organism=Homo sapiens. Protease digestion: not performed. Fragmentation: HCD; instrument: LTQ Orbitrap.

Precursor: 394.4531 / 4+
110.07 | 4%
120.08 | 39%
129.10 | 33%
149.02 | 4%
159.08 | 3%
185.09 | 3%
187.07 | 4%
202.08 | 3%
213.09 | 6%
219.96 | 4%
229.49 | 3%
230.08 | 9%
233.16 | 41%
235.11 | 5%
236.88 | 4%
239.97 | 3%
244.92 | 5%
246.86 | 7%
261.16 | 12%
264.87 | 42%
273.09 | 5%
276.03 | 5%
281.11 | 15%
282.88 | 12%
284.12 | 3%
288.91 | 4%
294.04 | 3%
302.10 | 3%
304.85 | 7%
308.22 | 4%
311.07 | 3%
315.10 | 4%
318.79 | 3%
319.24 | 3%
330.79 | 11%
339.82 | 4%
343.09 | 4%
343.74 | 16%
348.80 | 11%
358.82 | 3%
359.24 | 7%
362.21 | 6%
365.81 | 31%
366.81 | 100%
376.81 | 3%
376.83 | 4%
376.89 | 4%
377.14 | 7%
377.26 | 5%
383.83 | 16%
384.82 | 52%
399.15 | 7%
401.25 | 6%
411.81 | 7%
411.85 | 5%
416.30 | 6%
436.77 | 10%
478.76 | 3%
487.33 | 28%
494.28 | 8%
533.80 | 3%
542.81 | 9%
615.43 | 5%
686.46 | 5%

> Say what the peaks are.
416.30,y3 +LRK
487.33,y4 +A
615.43,y5 +K
308.22,y5++
686.46,y6 +A
343.74,y6++
229.49,y6+++
401.25,y7++ +D
436.77,y8++ +A
494.28,y9++ +D
542.81,y10++ +P
362.21,y10+++
230.08,b2 +ND
377.14,b3 +F
129.10,y1-H2O
533.80,y10-H2O++
202.08,a2
284.12,int PDA
302.10,int DAD
399.15,int PDAD
120.08,imm F

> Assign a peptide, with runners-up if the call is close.
NDFNPDADAKALRK [99%]

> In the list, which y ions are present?
y3, y4, y5, y6, y7, y8, y9 and y10.

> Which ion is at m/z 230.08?
The peak at m/z 230.08 comes from b2, that is, the first 2 residues (ND), charge 1+.

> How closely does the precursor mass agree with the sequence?
Against the calculated m/z of 394.4535, the error is -1.0 ppm.